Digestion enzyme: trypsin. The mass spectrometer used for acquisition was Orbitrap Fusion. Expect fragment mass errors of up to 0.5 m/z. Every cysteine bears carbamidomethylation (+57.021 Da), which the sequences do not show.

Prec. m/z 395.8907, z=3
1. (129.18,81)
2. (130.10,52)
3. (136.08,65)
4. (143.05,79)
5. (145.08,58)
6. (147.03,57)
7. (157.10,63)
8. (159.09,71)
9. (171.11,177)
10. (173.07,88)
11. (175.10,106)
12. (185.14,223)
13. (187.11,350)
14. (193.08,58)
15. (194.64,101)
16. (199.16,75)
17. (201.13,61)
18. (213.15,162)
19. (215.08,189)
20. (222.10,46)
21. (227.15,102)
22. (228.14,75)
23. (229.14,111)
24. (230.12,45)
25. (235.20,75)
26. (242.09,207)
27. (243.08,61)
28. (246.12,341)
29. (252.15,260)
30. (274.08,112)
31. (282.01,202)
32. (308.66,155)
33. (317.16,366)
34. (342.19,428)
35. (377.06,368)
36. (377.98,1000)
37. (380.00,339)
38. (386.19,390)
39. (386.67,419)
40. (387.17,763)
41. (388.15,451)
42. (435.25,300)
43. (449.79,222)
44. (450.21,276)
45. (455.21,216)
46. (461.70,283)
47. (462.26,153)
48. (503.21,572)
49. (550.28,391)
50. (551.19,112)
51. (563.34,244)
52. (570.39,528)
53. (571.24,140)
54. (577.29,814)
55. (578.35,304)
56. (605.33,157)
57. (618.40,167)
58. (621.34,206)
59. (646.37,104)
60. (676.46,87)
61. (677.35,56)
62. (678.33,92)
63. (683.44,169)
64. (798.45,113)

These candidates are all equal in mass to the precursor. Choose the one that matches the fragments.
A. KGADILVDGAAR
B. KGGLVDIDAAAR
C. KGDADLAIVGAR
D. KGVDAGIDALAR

B: KGGLVDIDAAAR.

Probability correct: 0.99
Ion assignments: 157.10 -> y1-18, 159.09 -> y3^2, 175.10 -> y1, 194.64 -> y4^2, 215.08 -> a3, 229.14 -> y2-17, 246.12 -> y2, 252.15 -> y5^2, 308.66 -> y6^2, 317.16 -> y3, 342.19 -> b7^2, 388.15 -> y4, 435.25 -> b9^2, 455.21 -> b5, 461.70 -> b10-18^2, 503.21 -> y5, 570.39 -> b6, 571.24 -> b6 iso1, 683.44 -> b7, 798.45 -> b8